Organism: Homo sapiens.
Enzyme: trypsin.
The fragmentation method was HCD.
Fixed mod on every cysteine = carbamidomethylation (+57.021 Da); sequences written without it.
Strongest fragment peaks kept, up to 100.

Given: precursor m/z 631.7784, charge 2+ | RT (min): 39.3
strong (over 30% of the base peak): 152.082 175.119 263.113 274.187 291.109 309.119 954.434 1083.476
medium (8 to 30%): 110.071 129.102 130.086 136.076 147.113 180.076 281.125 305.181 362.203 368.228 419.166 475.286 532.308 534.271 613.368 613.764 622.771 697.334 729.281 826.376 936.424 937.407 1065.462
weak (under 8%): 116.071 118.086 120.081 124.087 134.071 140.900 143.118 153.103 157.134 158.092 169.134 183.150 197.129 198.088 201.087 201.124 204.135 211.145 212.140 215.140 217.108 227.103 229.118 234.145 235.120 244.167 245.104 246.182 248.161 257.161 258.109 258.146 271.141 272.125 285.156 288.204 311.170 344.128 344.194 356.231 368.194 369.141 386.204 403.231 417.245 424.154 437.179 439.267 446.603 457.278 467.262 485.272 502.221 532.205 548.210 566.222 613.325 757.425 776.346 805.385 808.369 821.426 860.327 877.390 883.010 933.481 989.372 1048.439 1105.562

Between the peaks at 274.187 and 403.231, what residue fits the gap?
Observed 129.044, residue mass 129.043, matched to glutamate (E).

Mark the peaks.
y1+ 175.12, y2+ 274.19, y3+ 403.23, y4+ 534.27, y5+ 697.33, y6+ 826.38, y7+ 954.43, y8+ 1083.48, b1+ 180.08, b2+ 309.12, b3+ 437.18, b4+ 566.22, b5+ 729.28, b6+ 860.33, b7+ 989.37, y1-NH3+ 158.09, y2-NH3+ 257.16, y3-NH3+ 386.20, y6-H2O+ 808.37, y7-H2O+ 936.42, y7-NH3+ 937.41, y8-H2O+ 1065.46, b2-H2O+ 291.11, b3-H2O+ 419.17, b4-H2O+ 548.21, a1+ 152.08, a2+ 281.13, parent-H2O++ 622.77, internal EV-CO 201.12, internal EV 229.12, internal EQ 258.11, internal EYM 424.15, imm. H 110.07, imm. Y 136.08

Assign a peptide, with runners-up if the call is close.
1. [Acetyl]-HEQEYMEVR (99%)

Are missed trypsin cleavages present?
Count: 0.

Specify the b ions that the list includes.
b1, b2, b3, b4, b5, b6 and b7.

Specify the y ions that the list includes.
y1, y2, y3, y4, y5, y6, y7 and y8.